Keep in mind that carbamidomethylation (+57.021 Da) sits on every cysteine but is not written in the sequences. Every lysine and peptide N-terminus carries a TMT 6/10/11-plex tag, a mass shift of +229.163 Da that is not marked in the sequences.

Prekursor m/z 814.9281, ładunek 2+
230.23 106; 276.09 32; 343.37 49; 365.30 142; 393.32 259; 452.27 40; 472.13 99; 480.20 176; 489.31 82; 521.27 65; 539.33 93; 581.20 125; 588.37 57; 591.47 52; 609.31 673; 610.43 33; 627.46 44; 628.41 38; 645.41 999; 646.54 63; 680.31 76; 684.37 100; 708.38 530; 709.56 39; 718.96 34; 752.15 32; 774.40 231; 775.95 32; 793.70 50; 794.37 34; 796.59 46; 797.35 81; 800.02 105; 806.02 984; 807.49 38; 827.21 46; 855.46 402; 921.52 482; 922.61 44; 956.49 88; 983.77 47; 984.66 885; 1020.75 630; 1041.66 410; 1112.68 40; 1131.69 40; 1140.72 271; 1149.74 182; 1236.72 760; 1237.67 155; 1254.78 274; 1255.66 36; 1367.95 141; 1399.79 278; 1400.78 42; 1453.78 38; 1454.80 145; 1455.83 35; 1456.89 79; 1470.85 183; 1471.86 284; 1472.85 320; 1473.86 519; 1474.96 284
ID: YSEVFEGVNISR (firm)
Mods: only the fixed ones
Formula: C70[13C]4H114N17[15N]O23
Calculated monoisotopic mass: 1627.8409 Da
Precursor error: +0.5 ppm
Share of listed intensity explained: 74%
Measured neutral mass: 1627.842 Da
Residues whose order the peaks leave open: none
Assigned peaks: 489.31 y4, 588.37 y5, 645.41 y6, 774.40 y7, 921.52 y8, 1020.75 y9, 1149.74 y10, 1236.72 y11, 393.32 b1, 480.20 b2, 609.31 b3, 708.38 b4, 855.46 b5, 984.66 b6, 1041.66 b7, 1140.72 b8, 1254.78 b9, 1367.95 b10, 1454.80 b11, 627.46 y6-H2O, 1131.69 y10-H2O, 591.47 b3-H2O, 365.30 a1, 581.20 a3, 680.31 a4, 956.49 a6, 1112.68 a8, 806.02 precursor-H2O++, 610.43 b3 iso1, 646.54 y6 iso1, 709.56 b4 iso1, 922.61 y8 iso1, 1255.66 b9 iso1, 1455.83 b11 iso1

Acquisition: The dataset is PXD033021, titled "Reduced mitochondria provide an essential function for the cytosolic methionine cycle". The sample was sourced from Paratrimastix pyriformis. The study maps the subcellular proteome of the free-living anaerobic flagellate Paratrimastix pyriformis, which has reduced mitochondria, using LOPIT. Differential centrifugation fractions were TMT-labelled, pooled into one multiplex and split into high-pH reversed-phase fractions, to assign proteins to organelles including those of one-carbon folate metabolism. The proteins had been digested by trypsin. Acquisition details: instrument Orbitrap Fusion, fragmentation CID. Fragment m/z values are accurate only to about 0.5.